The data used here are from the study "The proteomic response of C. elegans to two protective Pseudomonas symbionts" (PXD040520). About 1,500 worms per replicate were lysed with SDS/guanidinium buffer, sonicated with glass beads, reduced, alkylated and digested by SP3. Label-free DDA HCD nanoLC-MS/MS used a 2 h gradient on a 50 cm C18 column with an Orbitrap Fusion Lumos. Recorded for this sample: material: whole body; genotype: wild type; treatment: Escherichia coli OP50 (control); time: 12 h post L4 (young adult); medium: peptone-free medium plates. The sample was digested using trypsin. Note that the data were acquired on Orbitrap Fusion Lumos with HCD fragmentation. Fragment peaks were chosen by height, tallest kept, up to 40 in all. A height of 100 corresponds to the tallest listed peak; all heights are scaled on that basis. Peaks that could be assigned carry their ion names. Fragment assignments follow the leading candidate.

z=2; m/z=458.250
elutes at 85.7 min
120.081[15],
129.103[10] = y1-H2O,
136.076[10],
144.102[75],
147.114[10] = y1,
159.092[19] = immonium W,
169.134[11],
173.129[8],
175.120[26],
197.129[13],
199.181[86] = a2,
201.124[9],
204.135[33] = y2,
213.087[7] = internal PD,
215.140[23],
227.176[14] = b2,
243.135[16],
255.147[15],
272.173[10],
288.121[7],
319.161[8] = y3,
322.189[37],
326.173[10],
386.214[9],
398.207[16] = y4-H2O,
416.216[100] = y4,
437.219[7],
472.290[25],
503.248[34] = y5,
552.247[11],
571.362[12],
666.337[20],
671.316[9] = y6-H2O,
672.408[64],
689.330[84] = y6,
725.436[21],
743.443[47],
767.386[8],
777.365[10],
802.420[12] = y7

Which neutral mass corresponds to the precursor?
Neutral mass = 2 × (m/z − 1.00728) = 914.485 Da.

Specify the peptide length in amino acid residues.
Length: 8 residues.

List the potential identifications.
LIWSPDGK
Confidence: 0.99
Other contenders: none